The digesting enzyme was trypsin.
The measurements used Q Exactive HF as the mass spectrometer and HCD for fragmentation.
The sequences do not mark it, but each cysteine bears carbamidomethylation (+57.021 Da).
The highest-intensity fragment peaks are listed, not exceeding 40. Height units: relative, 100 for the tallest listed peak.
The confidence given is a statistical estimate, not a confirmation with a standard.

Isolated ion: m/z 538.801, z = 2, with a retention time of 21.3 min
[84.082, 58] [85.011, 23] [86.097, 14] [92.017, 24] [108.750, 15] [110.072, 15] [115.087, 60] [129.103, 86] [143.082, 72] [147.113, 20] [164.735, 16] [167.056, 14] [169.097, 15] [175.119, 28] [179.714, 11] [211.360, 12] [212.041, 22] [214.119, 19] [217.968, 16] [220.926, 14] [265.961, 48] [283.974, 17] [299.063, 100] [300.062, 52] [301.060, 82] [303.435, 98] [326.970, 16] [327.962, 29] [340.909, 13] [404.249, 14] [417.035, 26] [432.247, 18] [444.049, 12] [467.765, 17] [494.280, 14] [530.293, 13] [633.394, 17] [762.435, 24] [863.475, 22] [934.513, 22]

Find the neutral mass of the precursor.
1075.587 Da, calculated as (m/z − 1.00728) × 2.

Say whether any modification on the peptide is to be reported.
No, there is none to report.

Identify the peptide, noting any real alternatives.
AAATETKVSAK
Reliability: very strong
Also possible: none in contention

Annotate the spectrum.
147.113 -> y(1) | 404.249 -> y(4) | 633.394 -> y(6) | 762.435 -> y(7) | 863.475 -> y(8) | 432.247 -> y(8)++ | 934.513 -> y(9) | 467.765 -> y(9)++ | 143.082 -> b(2) | 214.119 -> b(3) | 129.103 -> y(1)-H2O | 494.280 -> y(10)-H2O++ | 115.087 -> a(2) | 530.293 -> p-NH3++ | 84.082 -> imm K-NH3

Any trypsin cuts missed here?
1 left uncut: after K7.